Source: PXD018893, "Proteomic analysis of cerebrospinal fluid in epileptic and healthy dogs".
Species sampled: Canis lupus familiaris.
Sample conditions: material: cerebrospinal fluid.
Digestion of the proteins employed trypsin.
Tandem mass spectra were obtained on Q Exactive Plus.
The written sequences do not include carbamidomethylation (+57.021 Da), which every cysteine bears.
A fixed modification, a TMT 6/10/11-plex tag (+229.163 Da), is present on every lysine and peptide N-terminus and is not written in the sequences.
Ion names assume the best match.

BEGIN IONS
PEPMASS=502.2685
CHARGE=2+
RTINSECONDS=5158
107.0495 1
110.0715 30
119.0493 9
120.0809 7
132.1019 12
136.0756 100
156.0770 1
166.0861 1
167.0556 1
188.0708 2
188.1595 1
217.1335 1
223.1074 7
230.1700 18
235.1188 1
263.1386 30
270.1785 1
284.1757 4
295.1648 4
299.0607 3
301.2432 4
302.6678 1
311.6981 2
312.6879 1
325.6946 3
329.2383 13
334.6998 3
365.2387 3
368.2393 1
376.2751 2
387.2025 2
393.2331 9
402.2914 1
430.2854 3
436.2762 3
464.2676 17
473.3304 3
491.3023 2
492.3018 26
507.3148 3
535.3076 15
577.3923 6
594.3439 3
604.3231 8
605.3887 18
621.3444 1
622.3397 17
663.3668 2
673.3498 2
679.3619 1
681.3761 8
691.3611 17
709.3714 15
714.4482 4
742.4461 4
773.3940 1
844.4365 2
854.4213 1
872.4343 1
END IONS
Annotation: {"immonium Y": 136.0756, "whole tag": 230.1700, "b2": 464.2676, "b4": 622.3397, "b5-H2O": 691.3611, "b5": 709.3714, "b3": 535.3076, "y1": 132.1019, "b1": 393.2331, "b4-H2O": 604.3231, "a5": 681.3761, "y2": 295.1648, "a4": 594.3439, "a1": 365.2387, "a3": 507.3148, "a2": 436.2762, "a6": 844.4365, "b6": 872.4343, "b6-H2O": 854.4213}
Sequence: YAASSYL
Assignment confidence: 98%
Modifications: only the fixed ones
Share of listed intensity explained: 56%
Cleavages seen: 6 of 6
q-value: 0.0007
Observed mass: 1002.522 Da
Termini: one end was not made by the enzyme